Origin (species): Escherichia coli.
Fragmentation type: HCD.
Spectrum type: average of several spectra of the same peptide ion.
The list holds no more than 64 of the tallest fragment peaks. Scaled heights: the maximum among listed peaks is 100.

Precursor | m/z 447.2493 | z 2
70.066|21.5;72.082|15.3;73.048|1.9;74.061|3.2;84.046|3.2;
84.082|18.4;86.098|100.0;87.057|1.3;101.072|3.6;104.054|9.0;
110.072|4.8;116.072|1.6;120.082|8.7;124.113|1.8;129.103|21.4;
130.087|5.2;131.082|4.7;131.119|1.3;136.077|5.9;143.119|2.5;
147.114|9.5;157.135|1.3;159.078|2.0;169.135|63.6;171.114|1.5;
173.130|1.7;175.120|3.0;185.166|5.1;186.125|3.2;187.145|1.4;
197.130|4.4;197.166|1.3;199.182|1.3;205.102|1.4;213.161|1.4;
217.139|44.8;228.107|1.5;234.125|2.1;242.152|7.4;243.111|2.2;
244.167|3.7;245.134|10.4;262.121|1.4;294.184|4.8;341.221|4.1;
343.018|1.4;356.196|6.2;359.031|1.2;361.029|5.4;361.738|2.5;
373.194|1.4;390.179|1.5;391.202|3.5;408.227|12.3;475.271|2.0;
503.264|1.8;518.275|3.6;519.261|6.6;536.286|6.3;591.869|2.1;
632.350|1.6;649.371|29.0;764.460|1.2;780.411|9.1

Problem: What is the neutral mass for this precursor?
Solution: 892.484 Da [(m/z − 1.00728) × 2].

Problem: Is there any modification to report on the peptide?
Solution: None to report.

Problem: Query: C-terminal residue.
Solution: Lysine, i.e. K.

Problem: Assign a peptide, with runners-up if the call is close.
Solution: {"LMLQNFK": "99%"}

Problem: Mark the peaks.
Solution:
147.11 → y1
294.18 → y2
408.23 → y3
536.29 → y4
649.37 → y5
780.41 → y6
245.13 → b2
129.10 → y1-H2O
130.09 → y1-NH3
391.20 → y3-NH3
518.28 → y4-H2O
519.26 → y4-NH3
632.35 → y5-NH3
217.14 → a2
234.13 → internal NF-CO
242.15 → internal LQ
243.11 → internal QN
262.12 → internal NF
356.20 → internal LQN
373.19 → internal MLQ
390.18 → internal QNF
503.26 → internal LQNF
84.05 → immonium Q-NH3
84.08 → immonium K-NH3
86.10 → immonium L/I
87.06 → immonium N
101.07 → immonium Q
104.05 → immonium M
120.08 → immonium F

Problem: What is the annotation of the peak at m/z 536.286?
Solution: m/z 536.286 is labelled y4, which refers to the last 4 residues (QNFK), charge 1+.

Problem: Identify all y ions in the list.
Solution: y1, y2, y3, y4, y5 and y6.